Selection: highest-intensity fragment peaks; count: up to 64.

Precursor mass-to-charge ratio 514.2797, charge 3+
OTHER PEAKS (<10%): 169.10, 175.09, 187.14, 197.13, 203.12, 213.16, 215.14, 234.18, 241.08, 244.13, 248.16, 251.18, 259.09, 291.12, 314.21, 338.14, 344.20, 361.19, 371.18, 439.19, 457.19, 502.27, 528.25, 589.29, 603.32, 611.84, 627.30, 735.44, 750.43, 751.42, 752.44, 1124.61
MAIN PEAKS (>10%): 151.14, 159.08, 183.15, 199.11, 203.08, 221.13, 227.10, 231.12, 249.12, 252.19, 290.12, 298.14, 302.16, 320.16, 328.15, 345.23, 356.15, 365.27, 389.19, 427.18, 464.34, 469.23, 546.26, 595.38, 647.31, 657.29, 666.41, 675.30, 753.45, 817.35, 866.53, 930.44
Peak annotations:
151.14,y1 +K(+4)
252.19,y2 +T
365.27,y3 +L
464.34,y4 +V
595.38,y5 +M
666.41,y6 +A
753.45,y7 +S
866.53,y8 +I
1124.61,y10 +EE
249.12,b2 +TF
320.16,b3 +A
546.26,b5 +PE
675.30,b6 +E
234.18,y2-18
735.44,y7-18
231.12,b2-18
528.25,b5-18
657.29,b6-18
221.13,a2
647.31,a6
159.08,internal-SA
169.10,internal-AP
175.09,internal-AM-28
187.14,internal-LT-28
197.13,internal-LT-18
199.11,internal-PE-28
203.08,internal-AM
213.16,internal-VL
215.14,internal-LT
227.10,internal-PE
241.08,internal-EE-18
259.09,internal-EE
290.12,internal-SAM
298.14,internal-APE
302.16,internal-AMV
314.21,internal-VLT
344.20,internal-MVL
356.15,internal-PEE
389.19,internal-SAMV
427.18,internal-APEE
469.23,internal-PEEI
627.30,internal-PEEISA
Best hit: TFAPEEISAMVLTK(+4), 99%
Mass error: +1.1 ppm; Bond coverage: 12 of 13; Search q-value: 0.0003; Source protein: Endoplasmic reticulum chaperone BiP (HSPA5, P11021); Protein positions: 139-152; Stretches of unproven order: T1-F2

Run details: Sample species: Homo sapiens. The sample: strain: HAP1; material: cells; dose: 5 µM; time: 4 hours; extract: diGly (ubiquitin remnant) peptide enrichment. The digestion used trypsin. MS instrument: Q Exactive Plus | fragmentation: HCD.